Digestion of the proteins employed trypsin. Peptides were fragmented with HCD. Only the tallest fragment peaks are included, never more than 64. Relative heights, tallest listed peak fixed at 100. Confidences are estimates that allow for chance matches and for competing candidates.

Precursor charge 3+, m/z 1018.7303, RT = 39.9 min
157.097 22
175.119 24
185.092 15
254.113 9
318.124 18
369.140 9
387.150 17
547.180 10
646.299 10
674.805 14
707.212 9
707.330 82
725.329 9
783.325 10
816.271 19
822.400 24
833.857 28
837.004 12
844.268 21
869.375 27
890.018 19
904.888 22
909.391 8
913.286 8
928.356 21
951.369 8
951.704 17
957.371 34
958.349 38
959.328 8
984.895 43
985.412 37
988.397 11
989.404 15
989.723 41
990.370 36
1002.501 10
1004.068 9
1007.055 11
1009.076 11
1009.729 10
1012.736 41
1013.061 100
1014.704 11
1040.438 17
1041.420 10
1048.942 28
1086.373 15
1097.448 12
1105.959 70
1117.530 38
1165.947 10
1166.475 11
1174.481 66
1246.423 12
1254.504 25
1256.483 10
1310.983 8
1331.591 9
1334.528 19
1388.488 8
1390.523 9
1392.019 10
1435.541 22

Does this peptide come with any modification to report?
Yes, it carries carbamidomethylation on C5, carbamidomethylation on C6, carbamidomethylation on C10, carbamidomethylation on C14, carbamidomethylation on C22 and carbamidomethylation on C25.

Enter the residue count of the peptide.
The peptide is 26 residues long.

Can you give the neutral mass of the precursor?
By the relation M = (m/z − 1.00728) × 3, M is 3053.169 Da.

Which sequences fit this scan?
SPSDC[+57.0215]C[+57.0215]HNQC[+57.0215]AAGC[+57.0215]TGPRESDC[+57.0215]LVC[+57.0215]R
Confidence: near certain
Lower-ranked matches: none in contention

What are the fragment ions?
1013.061 is parent-NH3+++; 707.330 is y5; 1105.959 is y19++; 1174.481 is y20++; 984.895 is y17++; 989.723 is y25+++; 1012.736 is parent-H2O+++; 957.371 is y24+++; 833.857 is y14++; 1048.942 is y18++; 869.375 is y15++; 1254.504 is y21++; 175.119 is y1; 1435.541 is y24++; 157.097 is a2; 904.888 is y16++; 844.268 is b7; 928.356 is y23+++; 1334.528 is y22++; 816.271 is a7; 318.124 is y2-NH3; 387.150 is b4; 1040.438 is y18-NH3++; 185.092 is b2; 1086.373 is b9; 674.805 is y11++; 1097.448 is y19-NH3++; 547.180 is b5; 1392.019 is y23++; 646.299 is y10++; 707.212 is b6; 1331.591 is y11-NH3; 725.329 is y12++; 369.140 is b4-H2O; 254.113 is b3-H2O; 1388.488 is b12; 909.391 is y7; 1310.983 is b23++